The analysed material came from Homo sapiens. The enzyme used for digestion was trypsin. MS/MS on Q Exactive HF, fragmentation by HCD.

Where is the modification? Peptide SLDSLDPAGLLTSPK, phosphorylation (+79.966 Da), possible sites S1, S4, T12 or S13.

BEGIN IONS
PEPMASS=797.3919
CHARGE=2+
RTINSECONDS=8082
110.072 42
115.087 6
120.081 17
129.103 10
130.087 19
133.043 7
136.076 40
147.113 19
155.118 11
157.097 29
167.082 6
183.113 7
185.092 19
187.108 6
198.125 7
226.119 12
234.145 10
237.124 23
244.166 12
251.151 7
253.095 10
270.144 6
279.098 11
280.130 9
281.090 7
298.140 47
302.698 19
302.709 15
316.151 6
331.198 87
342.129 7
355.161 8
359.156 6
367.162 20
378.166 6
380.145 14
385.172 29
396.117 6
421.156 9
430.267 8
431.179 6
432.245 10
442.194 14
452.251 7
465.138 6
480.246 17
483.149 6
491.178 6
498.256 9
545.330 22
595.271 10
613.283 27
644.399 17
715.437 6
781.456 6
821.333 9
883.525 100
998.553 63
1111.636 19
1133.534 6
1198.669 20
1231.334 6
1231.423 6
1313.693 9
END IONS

The site is S1, and the peptide is written S[Phospho]LDSLDPAGLLTSPK. A fit to b2 at 281.090, y12 at 1198.669 and y13 at 1313.693 is obtained with S1 and not with S4. Ion(s) y5 at 545.330, y9 at 883.525 and y10 at 998.553: match for S1, no match for T12. It is S1, and not S13, that fits y3 at 331.198, y9 at 883.525 and y10 at 998.553.

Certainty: high, 99%
Matched peaks: y1-H2O 129.10; y1-NH3 130.09; y1 147.11; b2-H3PO4 183.11; internal-PAG 226.12; y2 244.17; a2 253.10; b2 281.09; b3-H3PO4 298.14; internal-LDS 316.15; y3 331.20; b4-H3PO4 385.17; b3 396.12; internal-DSLD 431.18; y4 432.25; b4-H2O 465.14; b4 483.15; b5-H3PO4 498.26; y5 545.33; b6-H3PO4 613.28; y7 715.44; y9 883.53; y10 998.55; y11 1111.64; y12 1198.67; y13 1313.69
Likely co-fragmented peptide: SPQETYDVYC[Carbamidomethyl]YVDHLDGDVFHLTVPSK (4+, m/z 796.87): b2 185.09; y2 234.15; y4 430.27; b4 442.19; y6 644.40; y7 781.46; b7 821.33